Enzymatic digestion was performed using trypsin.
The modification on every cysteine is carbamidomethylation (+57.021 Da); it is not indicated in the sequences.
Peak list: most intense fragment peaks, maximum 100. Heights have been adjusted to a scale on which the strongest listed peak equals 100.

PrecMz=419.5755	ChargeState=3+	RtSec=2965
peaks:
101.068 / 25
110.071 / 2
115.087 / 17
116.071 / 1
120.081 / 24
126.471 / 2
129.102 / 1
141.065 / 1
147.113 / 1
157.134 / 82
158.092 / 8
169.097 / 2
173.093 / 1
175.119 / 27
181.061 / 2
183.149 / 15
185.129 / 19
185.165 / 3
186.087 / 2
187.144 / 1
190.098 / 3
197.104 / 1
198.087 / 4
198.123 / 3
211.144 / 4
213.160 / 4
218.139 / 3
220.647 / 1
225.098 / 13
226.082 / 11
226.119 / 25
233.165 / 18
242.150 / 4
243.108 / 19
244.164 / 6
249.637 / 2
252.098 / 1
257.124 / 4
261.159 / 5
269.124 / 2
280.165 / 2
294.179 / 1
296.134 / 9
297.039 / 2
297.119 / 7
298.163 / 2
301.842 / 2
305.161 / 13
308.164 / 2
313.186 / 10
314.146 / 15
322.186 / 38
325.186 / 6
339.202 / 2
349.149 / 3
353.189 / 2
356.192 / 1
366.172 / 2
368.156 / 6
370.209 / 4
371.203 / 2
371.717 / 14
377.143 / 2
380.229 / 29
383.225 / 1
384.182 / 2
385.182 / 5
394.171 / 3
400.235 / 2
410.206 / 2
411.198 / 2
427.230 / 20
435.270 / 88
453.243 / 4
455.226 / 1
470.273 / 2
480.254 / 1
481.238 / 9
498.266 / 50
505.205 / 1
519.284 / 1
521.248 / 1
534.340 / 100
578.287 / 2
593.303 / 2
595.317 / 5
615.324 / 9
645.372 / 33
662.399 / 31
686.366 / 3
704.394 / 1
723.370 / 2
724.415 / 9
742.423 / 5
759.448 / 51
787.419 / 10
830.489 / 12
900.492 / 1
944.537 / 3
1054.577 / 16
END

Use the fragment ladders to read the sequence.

A neutral mass of 1255.705 Da follows from the precursor at m/z 419.5755 with charge 3+.

Reading the y ions from the C-terminus, with water plus a proton (19.018) as the start:
y1 175.119: +156.101 = R
y2 322.186: +147.067 = F
y3 435.270: +113.084 = L/I
y4 534.340: +99.070 = V
y5 662.399: +128.059 = Q
y6 759.448: +97.049 = P
y7 830.489: +71.041 = A
y8 944.537: +114.048 = N
Mass difference, last y ion to MH+: 312.17 = an open gap

b series, N-terminal end first, starting from the mass of a proton (1.007):
b2 185.129: +184.122 = a gap that may be A + L/I (this step gives no order)
b3 313.186: +128.057 = Q
b4 427.230: +114.044 = N
b5 498.266: +71.036 = A
b6 595.317: +97.051 = P
b7 723.370: +128.053 = Q

That gives (184.122 Da)QNAPQVLFR; these steps do not settle the rest. Read L as L or I.

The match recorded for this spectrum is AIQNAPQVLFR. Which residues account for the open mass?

184.122: AI, 184.121 by calculation
The whole peptide comes to 1255.704 Da, against 1255.705 measured.

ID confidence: 99%
Matched peaks: 534.340 [y4], 435.270 [y3], 157.134 [a2], 759.448 [y6], 498.266 [b5], 322.186 [y2], 645.372 [y5-NH3], 662.399 [y5], 380.229 [y6(2+)], 175.119 [y1], 226.119 [int. PQ], 120.081 [immonium F], 427.230 [b4], 243.108 [int. QN], 185.129 [b2], 314.146 [int. QNA], 371.717 [y6-NH3(2+)], 305.161 [y2-NH3], 830.489 [y7], 313.186 [b3], 481.238 [b5-NH3], 158.092 [y1-NH3], 325.186 [int. PQV], 742.423 [y6-NH3], 595.317 [b6], 242.150 [int. IQ], 213.160 [int. VL], 185.165 [int. VL-CO], 198.123 [int. PQ-CO], 218.139 [y3(2+)], 944.537 [y8], 169.097 [int. AP], 723.370 [b7], 411.198 [int. QNAP], 470.273 [a5], 578.287 [b6-NH3], 186.087 [int. NA], 410.206 [b4-NH3], 356.192 [int. IQN], 480.254 [b5-H2O]
Likely co-fragmented peptide: FLPITAPFHSK (3+, m/z 419.90): 147.113 [y1], 261.159 [b2], 371.203 [y3], 615.324 [y5], 686.366 [y6], 900.492 [y8]